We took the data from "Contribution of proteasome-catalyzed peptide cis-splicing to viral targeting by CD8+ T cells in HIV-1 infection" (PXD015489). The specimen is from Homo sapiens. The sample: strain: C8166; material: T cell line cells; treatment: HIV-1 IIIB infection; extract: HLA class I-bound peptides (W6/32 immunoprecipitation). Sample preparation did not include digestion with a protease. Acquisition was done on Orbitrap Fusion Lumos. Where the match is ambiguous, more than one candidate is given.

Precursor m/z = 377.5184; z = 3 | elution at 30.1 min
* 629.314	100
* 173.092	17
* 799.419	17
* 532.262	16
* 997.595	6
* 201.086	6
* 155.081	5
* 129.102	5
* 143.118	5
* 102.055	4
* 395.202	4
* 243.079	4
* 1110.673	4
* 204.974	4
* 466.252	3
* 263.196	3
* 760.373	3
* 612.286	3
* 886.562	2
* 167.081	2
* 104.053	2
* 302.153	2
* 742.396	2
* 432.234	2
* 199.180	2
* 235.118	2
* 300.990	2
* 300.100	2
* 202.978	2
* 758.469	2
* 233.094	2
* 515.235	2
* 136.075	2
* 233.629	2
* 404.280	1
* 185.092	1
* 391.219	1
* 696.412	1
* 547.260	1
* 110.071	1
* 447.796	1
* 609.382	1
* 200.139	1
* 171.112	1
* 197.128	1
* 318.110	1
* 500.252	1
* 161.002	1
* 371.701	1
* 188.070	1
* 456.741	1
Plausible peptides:
1. AEMGLPHRGY	99%
Molecular formula: C49H75N15O14S; Calculated monoisotopic mass: 1129.5339 Da; Mass error: -0.4 ppm; Explained intensity: 74%; Bonds covered: 6 of 9; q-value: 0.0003; Source protein: Teneurin-3 (TENM3, Q9P273); Protein positions: 101-110; Organism: Homo sapiens; Measured neutral mass: 1129.533 Da; Order not shown by the fragments: A1-E2, R8-Y10
Marked peaks: 395.202 = y3+, 532.262 = y4+, 629.314 = y5+, 742.396 = y6+, 371.701 = y6++, 799.419 = y7+, 201.086 = b2+, 515.235 = y4-NH3+, 612.286 = y5-NH3+, 173.092 = a2+, 143.118 = int GL-CO, 171.112 = int GL, 235.118 = int PH, 300.100 = int EMG-H2O, 302.153 = int MGL, 318.110 = int EMG, 391.219 = int PHR, 102.055 = immonium E, 104.053 = immonium M, 110.071 = immonium H, 136.075 = immonium Y